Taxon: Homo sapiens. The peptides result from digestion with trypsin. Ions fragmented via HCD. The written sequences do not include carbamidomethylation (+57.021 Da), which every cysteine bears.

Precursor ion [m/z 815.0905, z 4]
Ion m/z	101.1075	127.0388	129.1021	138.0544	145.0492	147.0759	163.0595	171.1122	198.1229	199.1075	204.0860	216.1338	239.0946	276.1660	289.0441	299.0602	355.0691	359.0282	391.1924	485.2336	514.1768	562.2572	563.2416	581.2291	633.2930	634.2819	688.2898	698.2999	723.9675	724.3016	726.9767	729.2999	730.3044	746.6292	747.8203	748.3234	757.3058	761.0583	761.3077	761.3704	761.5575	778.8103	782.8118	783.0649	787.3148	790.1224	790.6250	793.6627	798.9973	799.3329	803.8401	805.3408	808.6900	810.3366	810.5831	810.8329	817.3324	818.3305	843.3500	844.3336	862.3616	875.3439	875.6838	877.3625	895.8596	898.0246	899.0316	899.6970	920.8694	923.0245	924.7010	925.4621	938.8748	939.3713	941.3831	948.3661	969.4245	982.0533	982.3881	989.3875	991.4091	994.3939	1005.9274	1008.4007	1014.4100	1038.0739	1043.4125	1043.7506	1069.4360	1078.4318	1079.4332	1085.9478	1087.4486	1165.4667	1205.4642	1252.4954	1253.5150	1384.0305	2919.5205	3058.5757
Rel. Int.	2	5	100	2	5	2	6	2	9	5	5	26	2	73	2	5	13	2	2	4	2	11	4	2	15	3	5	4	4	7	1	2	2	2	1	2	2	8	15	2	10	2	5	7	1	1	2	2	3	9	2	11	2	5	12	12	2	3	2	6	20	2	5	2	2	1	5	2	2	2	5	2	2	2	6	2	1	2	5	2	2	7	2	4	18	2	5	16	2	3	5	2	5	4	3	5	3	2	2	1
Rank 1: KSPGDEDDKDCKEEENKSSSEGGDAGNDTR picked at isotope +1 [moderate]; alternatively KSPGDEDDKDCKEEEN(deam)KSSSEGGDAGNDTR [very weak]
Protein: Hepatoma-derived growth factor-related protein 3 (HDGFL3, Q9Y3E1)
Location: 161-190
Observed mass: 3256.333 Da (M+1 peak)
Peak labels for the first candidate:
101.1075 → a1
198.1229 → b2-18
199.1075 → b2-17
216.1338 → b2
276.1660 → y2
391.1924 → y3
485.2336 → b5
514.1768 → internal PGDED
562.2572 → y5
633.2930 → y6
688.2898 → b12^2+
723.9675 → y20^3+
724.3016 → y20^3+ 13C
726.9767 → b19^3+
729.2999 → b7
730.3044 → y7-18
747.8203 → y15^2+
748.3234 → y7
761.0583 → y28^4+
761.3077 → y28^4+ 13C
761.5575 → y28^4+ 13C2
782.8118 → y29^4+
783.0649 → y29^4+ 13C
798.9973 → b21^3+
799.3329 → b21^3+ 13C
805.3408 → y8
810.3366 → prec-18^4+
810.5831 → prec-17^4+
810.8329 → prec-17^4+ 13C
817.3324 → b14^2+
843.3500 → y23^3+
844.3336 → b8
862.3616 → y9
875.3439 → b24^3+
875.6838 → b24^3+ 13C
899.0316 → b25^3+
924.7010 → y25^3+
938.8748 → b16^2+
939.3713 → b16^2+ 13C
941.3831 → y18^2+
982.0533 → y27^3+
982.3881 → y27^3+ 13C
991.4091 → y10
994.3939 → b28^3+
1014.4100 → y28^3+
1043.4125 → y29^3+
1043.7506 → y29^3+ 13C
1069.4360 → b10-18
1078.4318 → y11
1079.4332 → y11 13C
1087.4486 → b10
1165.4667 → y12
1252.4954 → y13